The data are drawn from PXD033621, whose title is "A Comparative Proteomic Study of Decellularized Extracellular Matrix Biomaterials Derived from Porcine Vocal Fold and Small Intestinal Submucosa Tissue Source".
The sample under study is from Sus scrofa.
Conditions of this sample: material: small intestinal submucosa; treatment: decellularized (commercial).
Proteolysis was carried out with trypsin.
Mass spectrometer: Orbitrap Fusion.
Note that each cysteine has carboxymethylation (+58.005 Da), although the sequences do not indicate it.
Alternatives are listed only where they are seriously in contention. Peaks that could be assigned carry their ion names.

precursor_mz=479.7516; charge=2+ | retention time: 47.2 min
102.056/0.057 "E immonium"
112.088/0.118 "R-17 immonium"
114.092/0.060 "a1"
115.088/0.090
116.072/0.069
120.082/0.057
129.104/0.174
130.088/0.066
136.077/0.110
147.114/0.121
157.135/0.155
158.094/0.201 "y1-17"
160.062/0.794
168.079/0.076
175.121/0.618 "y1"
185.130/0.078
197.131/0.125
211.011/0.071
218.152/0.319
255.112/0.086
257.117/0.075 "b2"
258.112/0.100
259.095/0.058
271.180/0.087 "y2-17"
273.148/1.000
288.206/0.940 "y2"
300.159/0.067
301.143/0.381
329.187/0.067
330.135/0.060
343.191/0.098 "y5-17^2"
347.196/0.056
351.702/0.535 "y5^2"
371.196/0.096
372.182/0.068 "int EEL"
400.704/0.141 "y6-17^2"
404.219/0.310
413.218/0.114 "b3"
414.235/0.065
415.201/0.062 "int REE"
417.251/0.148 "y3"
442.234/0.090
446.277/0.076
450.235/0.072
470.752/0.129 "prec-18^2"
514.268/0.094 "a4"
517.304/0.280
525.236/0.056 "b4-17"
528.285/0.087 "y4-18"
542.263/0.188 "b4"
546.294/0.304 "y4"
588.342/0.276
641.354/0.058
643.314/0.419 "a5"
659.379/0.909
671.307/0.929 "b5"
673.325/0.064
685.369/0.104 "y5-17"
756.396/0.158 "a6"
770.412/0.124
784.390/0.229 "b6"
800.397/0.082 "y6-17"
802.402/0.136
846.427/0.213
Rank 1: [Formyl]-LDREELR (90%)
PTMs: formylation on the N-terminus | Error: +0.7 ppm | Cleavages seen: 5 of 6 | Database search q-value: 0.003 | Observed mass: 957.489 Da